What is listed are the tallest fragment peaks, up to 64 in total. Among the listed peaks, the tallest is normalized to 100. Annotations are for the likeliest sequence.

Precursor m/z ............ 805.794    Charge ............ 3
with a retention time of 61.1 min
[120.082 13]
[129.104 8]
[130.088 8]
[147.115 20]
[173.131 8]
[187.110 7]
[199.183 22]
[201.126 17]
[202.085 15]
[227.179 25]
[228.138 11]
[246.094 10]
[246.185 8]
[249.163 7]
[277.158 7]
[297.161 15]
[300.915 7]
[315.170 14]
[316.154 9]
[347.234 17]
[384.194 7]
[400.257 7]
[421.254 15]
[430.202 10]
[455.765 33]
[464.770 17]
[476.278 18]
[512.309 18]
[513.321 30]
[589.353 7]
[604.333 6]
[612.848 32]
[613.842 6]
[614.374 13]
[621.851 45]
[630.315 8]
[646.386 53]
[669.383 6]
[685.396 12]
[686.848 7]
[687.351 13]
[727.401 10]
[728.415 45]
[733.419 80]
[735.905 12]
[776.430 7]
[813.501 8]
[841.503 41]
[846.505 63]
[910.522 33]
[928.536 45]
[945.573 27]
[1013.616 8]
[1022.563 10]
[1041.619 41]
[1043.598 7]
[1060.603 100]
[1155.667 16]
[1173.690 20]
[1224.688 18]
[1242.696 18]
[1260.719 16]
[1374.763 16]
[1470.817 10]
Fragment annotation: y1 147.115, y2 246.185, y3 347.234, y4 476.278, y6 646.386, y7 733.419, y8 846.505, y9 945.573, y10 1060.603, y11 1173.690, y12 1260.719, y13 1374.763, b5 513.321, b6 614.374, b7 728.415, b8 841.503, b8++ 421.254, b9 928.536, b9++ 464.770, b10 1041.619, b11 1155.667, b12 1242.696, b12++ 621.851, b14 1470.817, b14++ 735.905, y1-H2O 129.104, y1-NH3 130.088, b2-NH3++ 120.082, b9-H2O 910.522, b9-H2O++ 455.765, b10-H2O++ 512.309, b12-H2O 1224.688, b12-H2O++ 612.848, b13-H2O++ 669.383, b14-NH3++ 727.401, a8 813.501, int. LS-CO 173.131, int. VS 187.110, int. LS 201.126, int. NS 202.085, int. NL 228.138, int. NLS-H2O 297.161, int. NLS 315.170, int. SID 316.154, int. NSID 430.202
Suggested sequence: RVSGITNLSLNSIDVLSGLETVK (prob. 0.90)
Theoretical neutral mass: 2414.3381 Da
Share of listed intensity explained: 86%
Bond coverage: 17 of 22
Measured neutral mass: 2414.360 Da

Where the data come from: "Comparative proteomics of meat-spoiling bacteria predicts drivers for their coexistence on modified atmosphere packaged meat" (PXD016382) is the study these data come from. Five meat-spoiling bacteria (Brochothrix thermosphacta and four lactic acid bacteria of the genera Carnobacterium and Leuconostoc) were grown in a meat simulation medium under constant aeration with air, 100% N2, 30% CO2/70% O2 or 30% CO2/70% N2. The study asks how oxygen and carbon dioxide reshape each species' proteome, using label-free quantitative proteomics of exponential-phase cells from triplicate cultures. Sample conditions: material: bacterial cells; medium: meat simulation medium; time: exponential growth phase. Protein digestion was performed with trypsin. Acquired on Q Exactive HF-X with HCD.